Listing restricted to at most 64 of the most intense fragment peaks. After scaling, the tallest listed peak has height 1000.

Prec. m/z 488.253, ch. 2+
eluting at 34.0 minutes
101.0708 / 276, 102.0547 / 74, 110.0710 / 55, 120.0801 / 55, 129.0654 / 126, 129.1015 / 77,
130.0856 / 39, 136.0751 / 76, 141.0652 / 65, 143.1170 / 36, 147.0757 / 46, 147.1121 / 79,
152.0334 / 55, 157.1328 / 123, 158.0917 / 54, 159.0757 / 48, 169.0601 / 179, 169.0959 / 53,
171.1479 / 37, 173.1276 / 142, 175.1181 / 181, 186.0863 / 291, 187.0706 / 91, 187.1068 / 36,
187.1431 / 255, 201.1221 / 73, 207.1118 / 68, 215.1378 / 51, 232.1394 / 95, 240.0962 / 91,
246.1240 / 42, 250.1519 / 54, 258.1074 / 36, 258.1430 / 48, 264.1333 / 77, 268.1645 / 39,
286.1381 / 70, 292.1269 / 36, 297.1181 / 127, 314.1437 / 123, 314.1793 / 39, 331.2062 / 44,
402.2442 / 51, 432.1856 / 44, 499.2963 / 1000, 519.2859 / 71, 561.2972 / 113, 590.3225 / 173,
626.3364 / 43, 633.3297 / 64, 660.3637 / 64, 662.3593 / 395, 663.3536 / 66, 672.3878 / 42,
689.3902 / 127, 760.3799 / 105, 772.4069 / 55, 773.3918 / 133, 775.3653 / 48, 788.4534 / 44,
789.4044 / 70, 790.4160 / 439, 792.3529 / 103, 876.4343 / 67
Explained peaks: 175.12 (y1), 232.14 (y2), 331.21 (y3), 402.24 (y4), 499.30 (y5), 250.15 (y5^2), 662.36 (y6), 790.42 (y7), 186.09 (b2), 314.14 (b3), 314.18 (y3-17), 773.39 (y7-17), 169.06 (b2-17), 297.12 (b3-17), 158.09 (a2), 169.10 (internal-PA), 264.13 (internal-QY-28), 268.16 (internal-PAV), 292.13 (internal-QY), 101.07 (imm Q), 136.08 (imm Y)
Best match: GQQYPAVGR, 99%
Mods: none | Molecular formula: C42H66N14O13 | Intensity explained: 54% | Cleavages seen: 7 of 8 | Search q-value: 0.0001 | Source protein: ParB family protein (VC_A1114, Q9KKJ3) | Location: 93-101 | Taxon: Vibrio cholerae | Observed mass: 974.491 Da

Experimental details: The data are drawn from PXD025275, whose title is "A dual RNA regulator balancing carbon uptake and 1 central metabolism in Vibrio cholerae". The sample was sourced from Vibrio cholerae O1 biovar El Tor str. N16961. Conditions of this sample: material: cell lysate immunoprecipitate; genotype: wild type with empty vector control; treatment: anti-FLAG pull-down; medium: LB; time: mid-log phase. Digestion protease: trypsin. MS2 spectra: HCD, acquired on Q Exactive Plus.